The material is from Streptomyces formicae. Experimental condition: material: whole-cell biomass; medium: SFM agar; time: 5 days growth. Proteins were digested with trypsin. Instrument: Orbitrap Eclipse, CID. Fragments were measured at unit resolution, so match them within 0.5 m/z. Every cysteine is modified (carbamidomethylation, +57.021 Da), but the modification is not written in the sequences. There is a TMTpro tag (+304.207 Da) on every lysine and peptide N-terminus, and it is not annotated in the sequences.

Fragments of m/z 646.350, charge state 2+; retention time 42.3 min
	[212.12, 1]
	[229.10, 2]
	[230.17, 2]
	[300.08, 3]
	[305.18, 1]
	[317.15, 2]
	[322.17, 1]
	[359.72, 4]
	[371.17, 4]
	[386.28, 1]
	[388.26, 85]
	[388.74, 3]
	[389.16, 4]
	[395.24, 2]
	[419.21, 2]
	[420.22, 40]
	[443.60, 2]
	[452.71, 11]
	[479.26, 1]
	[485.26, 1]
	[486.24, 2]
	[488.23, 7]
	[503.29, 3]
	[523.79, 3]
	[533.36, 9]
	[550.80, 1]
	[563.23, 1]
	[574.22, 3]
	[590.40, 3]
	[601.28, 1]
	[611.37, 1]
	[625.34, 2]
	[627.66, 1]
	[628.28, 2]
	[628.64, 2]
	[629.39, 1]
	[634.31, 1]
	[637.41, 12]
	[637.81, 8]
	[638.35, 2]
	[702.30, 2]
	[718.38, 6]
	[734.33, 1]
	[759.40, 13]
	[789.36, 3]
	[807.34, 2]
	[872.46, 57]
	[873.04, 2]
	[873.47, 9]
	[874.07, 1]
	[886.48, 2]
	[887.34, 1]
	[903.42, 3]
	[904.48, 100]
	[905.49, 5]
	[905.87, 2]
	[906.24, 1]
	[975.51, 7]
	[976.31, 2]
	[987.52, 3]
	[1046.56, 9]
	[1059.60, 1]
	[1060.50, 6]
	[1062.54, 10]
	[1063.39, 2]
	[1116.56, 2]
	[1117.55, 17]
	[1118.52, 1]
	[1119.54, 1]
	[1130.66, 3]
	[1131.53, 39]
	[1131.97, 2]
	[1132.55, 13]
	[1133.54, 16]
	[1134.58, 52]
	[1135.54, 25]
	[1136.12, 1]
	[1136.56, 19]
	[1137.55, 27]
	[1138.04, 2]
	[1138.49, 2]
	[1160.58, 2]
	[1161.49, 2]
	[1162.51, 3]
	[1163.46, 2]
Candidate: DLGQADAAAR
Posterior probability: 99%
Modifications: only the fixed ones
Molecular formula: C47[13C]7H91N15[15N]2O19
Monoisotopic mass: 1290.6853 Da
Cleavages seen: 9 of 9
Protein's organism: Streptomyces formicae
Neutral mass: 1290.685 Da
Residues the ladder does not order: none
Labelled peaks: 904.48 is b6, 388.26 is y4, 872.46 is y9, 420.22 is b1, 1117.55 is b9, 759.40 is y8, 637.41 is prec-18^2, 1046.56 is b8, 533.36 is b2, 975.51 is b7, 718.38 is b4, 905.49 is b6 isotope, 789.36 is b5, 574.22 is y6, 590.40 is b3, 300.08 is y3-17, 503.29 is y5, 317.15 is y3, 486.24 is y5-17, 1118.52 is b9 isotope